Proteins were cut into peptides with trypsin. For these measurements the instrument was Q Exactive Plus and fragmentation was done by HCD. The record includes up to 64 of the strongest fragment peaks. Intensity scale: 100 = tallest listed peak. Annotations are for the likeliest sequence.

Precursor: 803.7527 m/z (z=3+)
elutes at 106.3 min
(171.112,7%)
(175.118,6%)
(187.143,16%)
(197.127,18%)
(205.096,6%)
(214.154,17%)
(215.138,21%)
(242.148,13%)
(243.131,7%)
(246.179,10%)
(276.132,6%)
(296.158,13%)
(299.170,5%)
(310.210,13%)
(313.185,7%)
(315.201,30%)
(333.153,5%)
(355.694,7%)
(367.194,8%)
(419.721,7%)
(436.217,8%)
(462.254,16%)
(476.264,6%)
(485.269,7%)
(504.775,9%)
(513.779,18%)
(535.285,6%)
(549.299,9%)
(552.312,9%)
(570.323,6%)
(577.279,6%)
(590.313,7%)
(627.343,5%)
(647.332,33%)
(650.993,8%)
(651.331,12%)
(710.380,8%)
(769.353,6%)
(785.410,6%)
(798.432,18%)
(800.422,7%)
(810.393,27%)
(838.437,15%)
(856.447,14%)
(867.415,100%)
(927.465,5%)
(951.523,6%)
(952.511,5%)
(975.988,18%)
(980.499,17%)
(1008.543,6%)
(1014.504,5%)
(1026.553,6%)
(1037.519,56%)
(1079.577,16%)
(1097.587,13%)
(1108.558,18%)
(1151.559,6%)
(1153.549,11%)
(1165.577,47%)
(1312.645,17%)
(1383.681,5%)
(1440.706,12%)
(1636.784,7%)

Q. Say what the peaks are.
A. 246.179 y2; 462.254 y4; 590.313 y5; 647.332 y6; 810.393 y7; 867.415 y8; 980.499 y9; 1037.519 y10; 1108.558 y11; 1165.577 y12; 1312.645 y13; 1383.681 y14; 1440.706 y15; 242.148 b2; 313.185 b3; 570.323 b6; 627.343 b7; 856.447 b9; 1026.553 b11; 1097.587 b12; 296.158 b3-NH3; 367.194 b4-NH3; 552.312 b6-H2O; 710.380 b8-H2O; 838.437 b9-H2O; 951.523 b10-H2O; 952.511 b10-NH3; 1008.543 b11-H2O; 1079.577 b12-H2O; 214.154 a2; 171.112 int(LG); 205.096 int(FG); 276.132 int(GAF); 299.170 int(QLG); 333.153 int(GAFG)

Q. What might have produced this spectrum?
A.
1) QIAASVGTQLGAFGAGLGYGQSEVK: 0.99

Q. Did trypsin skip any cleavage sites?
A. There are none.

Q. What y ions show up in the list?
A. y2, y4, y5, y6, y7, y8, y9, y10, y11, y12, y13, y14 and y15.